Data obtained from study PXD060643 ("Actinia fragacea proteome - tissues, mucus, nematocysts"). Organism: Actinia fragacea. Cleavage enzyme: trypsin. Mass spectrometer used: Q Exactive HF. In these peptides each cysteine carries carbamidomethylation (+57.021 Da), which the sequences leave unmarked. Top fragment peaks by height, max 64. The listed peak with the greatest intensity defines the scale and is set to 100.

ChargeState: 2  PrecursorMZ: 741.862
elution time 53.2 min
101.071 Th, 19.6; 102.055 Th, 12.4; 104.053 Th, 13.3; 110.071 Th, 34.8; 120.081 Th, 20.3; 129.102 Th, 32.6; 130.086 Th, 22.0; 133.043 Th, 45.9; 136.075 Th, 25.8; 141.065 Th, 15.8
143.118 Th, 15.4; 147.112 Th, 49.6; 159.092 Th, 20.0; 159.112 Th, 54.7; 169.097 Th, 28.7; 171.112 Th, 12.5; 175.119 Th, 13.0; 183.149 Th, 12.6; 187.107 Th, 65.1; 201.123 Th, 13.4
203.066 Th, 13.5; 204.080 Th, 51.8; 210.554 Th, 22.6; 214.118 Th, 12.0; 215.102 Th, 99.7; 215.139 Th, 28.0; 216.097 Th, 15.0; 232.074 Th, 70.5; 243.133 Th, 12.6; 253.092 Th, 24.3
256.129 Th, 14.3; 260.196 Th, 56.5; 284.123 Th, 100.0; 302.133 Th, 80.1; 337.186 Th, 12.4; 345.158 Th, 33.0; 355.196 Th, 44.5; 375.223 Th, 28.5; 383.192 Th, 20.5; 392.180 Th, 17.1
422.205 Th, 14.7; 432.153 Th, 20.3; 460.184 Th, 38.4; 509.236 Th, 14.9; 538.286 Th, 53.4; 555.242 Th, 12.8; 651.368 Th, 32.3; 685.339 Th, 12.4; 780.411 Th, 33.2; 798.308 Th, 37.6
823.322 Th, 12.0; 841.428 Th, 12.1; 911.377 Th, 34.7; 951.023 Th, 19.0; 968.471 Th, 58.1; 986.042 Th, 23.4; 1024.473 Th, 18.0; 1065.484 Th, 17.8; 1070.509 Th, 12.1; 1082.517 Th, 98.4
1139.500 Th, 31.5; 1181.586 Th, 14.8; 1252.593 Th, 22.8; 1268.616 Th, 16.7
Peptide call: VDSVNGMEIYDIK
Probability correct: 99%
Chemical formula: C64H103N15O23S | Explained intensity: 54% | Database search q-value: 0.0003 | Protein: Amine oxidase (LOC116308551, A0A6P8J5B0) | Position in protein: 378-390 | Residues the ladder does not order: V1-D2, G6-M7
Assignments: 147.112 y1; 260.196 y2; 375.223 y3; 538.286 y4; 651.368 y5; 780.411 y6; 968.471 y8; 1082.517 y9; 1181.586 y10; 1268.616 y11; 215.102 b2; 302.133 b3; 129.102 y1-H2O; 130.086 y1-NH3; 1065.484 y9-NH3; 284.123 b3-H2O; 383.192 b4-H2O; 555.242 b6-NH3; 187.107 a2; 203.066 int. DS; 214.118 int. VN; 215.139 int. EI-CO; 243.133 int. EI; 392.180 int. IYD; 432.153 int. NGME; 102.055 imm. E; 104.053 imm. M; 136.075 imm. Y